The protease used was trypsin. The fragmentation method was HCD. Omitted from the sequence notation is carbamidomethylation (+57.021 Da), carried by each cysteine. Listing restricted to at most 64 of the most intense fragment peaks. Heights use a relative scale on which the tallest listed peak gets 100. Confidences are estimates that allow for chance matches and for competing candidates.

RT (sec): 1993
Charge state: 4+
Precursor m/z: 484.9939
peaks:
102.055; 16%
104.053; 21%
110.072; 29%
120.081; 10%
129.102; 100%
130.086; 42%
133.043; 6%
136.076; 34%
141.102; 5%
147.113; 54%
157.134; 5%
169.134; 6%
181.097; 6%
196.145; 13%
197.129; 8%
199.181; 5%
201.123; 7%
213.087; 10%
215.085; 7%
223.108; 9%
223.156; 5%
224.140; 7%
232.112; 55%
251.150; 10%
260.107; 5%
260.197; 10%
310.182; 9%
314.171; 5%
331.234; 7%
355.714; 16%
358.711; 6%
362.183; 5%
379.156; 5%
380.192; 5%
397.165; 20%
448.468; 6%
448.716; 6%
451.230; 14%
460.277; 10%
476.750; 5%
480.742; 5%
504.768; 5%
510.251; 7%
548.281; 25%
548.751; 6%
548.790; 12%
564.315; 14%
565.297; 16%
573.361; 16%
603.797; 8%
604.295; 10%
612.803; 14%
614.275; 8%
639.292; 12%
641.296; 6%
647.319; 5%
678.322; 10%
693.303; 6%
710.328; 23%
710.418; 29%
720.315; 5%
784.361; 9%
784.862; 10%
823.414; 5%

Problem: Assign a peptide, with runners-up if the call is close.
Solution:
1) QIKPDMESYERQREK (confident, 99%)

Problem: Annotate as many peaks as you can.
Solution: 147.113 -> y1 | 358.711 -> y5²⁺ | 504.768 -> y7²⁺ | 548.281 -> y8²⁺ | 612.803 -> y9²⁺ | 678.322 -> y10²⁺ | 784.361 -> y12²⁺ | 129.102 -> y1-H2O | 130.086 -> y1-NH3 | 603.797 -> y9-H2O²⁺ | 604.295 -> y9-NH3²⁺ | 224.140 -> b2-H2O | 564.315 -> b5-H2O | 565.297 -> b5-NH3 | 480.742 -> p-NH3⁴⁺ | 102.055 -> immonium E | 104.053 -> immonium M | 136.076 -> immonium Y | 784.862 -> y12²⁺ iso1
Probably co-isolated: CVHLEALK (2+), giving 260.107 -> b2 | 260.197 -> y2 | 331.234 -> y3 | 397.165 -> b3 | 460.277 -> y4 | 510.251 -> b4 | 573.361 -> y5 | 639.292 -> b5 | 710.328 -> b6 | 710.418 -> y6 | 823.414 -> b7